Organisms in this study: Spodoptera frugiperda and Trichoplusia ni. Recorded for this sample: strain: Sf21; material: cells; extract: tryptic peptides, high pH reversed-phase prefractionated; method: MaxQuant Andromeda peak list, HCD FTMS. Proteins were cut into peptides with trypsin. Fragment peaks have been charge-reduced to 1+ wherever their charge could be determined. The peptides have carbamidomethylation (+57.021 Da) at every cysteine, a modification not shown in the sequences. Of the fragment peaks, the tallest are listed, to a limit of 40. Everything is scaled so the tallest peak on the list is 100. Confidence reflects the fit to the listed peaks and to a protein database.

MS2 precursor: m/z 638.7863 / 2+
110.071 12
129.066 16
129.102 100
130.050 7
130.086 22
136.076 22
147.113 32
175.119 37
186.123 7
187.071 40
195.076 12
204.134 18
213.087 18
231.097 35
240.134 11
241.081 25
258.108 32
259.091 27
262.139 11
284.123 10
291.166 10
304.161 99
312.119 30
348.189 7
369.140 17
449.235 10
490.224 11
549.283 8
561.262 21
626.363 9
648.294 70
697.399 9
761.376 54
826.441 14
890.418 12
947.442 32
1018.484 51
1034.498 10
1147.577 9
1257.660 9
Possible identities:
1) EEAGELSAADER	99%
Elemental formula: C50H81N15O24 | Error: +0.1 ppm | Intensity explained: 62% | Bond coverage: 9 of 11 | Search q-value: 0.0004 | Residues whose order the peaks leave open: A9-D10
Peak annotations: 129.066 (AG internal), 175.119 (y1), 187.071 (GE internal), 231.097 (a2), 241.081 (b2-H2O), 258.108 (EAG internal), 259.091 (b2), 304.161 (y2), 312.119 (b3-H2O), 369.140 (b4-H2O), 490.224 (y4), 561.262 (y5), 648.294 (y6), 761.376 (y7), 890.418 (y8), 947.442 (y9), 1018.484 (y10)